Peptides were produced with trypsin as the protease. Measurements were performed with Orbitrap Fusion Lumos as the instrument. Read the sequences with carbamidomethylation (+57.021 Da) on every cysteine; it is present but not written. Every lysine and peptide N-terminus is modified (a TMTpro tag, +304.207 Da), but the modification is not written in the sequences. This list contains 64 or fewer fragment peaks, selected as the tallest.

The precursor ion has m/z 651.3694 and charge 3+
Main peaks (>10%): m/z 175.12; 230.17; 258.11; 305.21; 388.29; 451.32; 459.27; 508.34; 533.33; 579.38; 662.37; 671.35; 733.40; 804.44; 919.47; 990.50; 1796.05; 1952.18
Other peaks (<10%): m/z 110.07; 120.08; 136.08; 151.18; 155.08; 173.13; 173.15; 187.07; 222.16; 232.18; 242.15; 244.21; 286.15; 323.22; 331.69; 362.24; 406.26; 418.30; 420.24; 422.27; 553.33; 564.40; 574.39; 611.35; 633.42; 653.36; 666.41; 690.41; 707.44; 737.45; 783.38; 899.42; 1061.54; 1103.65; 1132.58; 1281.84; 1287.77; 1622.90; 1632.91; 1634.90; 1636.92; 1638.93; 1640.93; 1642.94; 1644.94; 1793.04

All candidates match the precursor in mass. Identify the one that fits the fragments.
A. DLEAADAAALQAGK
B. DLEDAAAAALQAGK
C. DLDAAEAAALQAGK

A, i.e. DLEAADAAALQAGK. Matching b and y ions: 13 for A, 11 for B and 10 for C.

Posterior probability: 99%
Fragment matches:
| m/z | ion |
|---|---|
| 187.07 | int AD |
| 242.15 | int LQ |
| 258.11 | int AAD |
| 305.21 | intact tag |
| 420.24 | b1 |
| 451.32 | y1 |
| 508.34 | y2 |
| 533.33 | b2 |
| 579.38 | y3 |
| 662.37 | b3 |
| 690.41 | y4-NH3 |
| 707.44 | y4 |
| 733.40 | b4 |
| 804.44 | b5 |
| 919.47 | b6 |
| 990.50 | b7 |
| 1061.54 | b8 |
| 1132.58 | b9 |